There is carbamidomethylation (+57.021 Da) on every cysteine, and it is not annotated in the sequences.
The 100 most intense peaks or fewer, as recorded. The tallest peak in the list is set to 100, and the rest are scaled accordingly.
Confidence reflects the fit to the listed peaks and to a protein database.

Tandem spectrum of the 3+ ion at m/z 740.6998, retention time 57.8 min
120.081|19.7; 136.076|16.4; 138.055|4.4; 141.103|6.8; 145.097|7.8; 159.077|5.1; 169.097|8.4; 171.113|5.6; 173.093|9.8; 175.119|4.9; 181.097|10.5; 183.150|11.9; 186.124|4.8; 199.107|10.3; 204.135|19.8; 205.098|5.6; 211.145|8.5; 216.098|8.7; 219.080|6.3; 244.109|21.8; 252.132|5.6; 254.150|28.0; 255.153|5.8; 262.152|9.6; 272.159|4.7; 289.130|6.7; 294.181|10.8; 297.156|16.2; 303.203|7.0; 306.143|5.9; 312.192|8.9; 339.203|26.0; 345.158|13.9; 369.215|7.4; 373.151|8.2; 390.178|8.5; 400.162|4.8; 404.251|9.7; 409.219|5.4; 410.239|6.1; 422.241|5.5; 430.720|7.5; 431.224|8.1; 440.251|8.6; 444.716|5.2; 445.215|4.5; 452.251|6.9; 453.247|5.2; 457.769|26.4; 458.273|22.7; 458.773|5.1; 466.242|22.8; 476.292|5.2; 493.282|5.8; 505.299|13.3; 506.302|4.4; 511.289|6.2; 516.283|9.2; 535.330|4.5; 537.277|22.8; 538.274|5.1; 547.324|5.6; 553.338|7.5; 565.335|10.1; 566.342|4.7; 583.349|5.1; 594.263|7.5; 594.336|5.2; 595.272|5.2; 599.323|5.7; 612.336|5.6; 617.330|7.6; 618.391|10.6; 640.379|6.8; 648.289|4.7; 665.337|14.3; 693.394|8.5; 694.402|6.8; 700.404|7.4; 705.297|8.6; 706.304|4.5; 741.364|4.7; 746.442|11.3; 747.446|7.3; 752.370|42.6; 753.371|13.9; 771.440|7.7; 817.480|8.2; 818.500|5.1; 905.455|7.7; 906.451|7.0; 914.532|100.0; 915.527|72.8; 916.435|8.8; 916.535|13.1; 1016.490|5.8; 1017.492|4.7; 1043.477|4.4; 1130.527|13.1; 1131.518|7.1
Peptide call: ATPLQTLFAM(ox)SQYSQAGFSR (secure, 99%)
Calculated monoisotopic mass: 2219.0681 Da
Mass error: +4.3 ppm
Intensity explained: 27%
Bonds covered: 11 of 19
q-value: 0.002
Source protein: Stimulator of interferon genes protein (STING1, Q86WV6)
Protein positions: 262-281
Species: Homo sapiens
Neutral mass: 2219.078 Da
Stretches of unproven order: A1-T2, P3-Q5, L7-M10, S11-Y13
Assignments:
  752.370 y7+
  339.203 int PLQ
  466.242 y4+
  537.277 y5+
  120.081 immonium F
  136.076 immonium Y
  665.337 y6+
  753.371 y7+ isotope
  1130.527 y10+
  294.181 int TPL-H2O
  173.093 b2+
  262.152 y2+
  312.192 int TPL
  440.251 int TPLQ
  145.097 a2+
  553.338 int PLQTL
  700.404 int PLQTLF
  511.289 b5+
  493.282 b5-H2O+
  252.132 b3-H2O+
  612.336 b6+
  409.219 y3+
  175.119 y1+

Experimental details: Source organism: Homo sapiens. Protease used: trypsin. MS2 spectra: HCD, acquired on Q Exactive.